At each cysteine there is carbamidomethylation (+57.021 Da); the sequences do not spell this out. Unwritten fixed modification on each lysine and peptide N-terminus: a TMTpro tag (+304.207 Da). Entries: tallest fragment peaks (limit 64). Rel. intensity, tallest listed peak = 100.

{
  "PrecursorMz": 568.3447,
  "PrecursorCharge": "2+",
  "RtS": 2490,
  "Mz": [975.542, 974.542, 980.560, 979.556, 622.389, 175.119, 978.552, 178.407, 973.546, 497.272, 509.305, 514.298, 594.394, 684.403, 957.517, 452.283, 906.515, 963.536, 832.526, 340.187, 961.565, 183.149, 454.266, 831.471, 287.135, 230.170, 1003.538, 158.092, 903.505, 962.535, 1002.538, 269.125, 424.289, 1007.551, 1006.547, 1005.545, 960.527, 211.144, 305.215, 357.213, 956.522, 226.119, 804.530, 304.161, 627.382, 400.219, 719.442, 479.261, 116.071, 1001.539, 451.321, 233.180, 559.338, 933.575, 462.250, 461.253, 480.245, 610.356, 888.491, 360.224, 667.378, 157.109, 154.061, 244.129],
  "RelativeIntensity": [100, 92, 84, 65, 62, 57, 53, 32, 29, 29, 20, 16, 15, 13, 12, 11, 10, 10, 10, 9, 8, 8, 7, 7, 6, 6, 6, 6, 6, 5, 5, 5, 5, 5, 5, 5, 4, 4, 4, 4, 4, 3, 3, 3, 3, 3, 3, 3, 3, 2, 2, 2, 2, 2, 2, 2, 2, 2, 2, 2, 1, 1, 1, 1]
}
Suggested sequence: FGIPIER (moderate, 70%) / FGLPLER (very weak, 30%)
Precursor neutral mass: 1134.675 Da
Marked peaks (top candidate): 175.12 -> y1, 304.16 -> y2, 514.30 -> y4, 627.38 -> y5, 684.40 -> y6, 452.28 -> b1, 509.31 -> b2, 622.39 -> b3, 719.44 -> b4, 832.53 -> b5, 961.57 -> b6, 157.11 -> y1-H2O, 158.09 -> y1-NH3, 287.14 -> y2-NH3, 400.22 -> y3-NH3, 497.27 -> y4-NH3, 610.36 -> y5-NH3, 667.38 -> y6-NH3, 424.29 -> a1, 594.39 -> a3, 804.53 -> a5, 933.58 -> a6, 559.34 -> prec-H2O++, 340.19 -> internal PIE, 305.22 -> tag ion

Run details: Material from Homo sapiens was analysed. The digestion used trypsin. These are HCD spectra acquired on Orbitrap Fusion Lumos.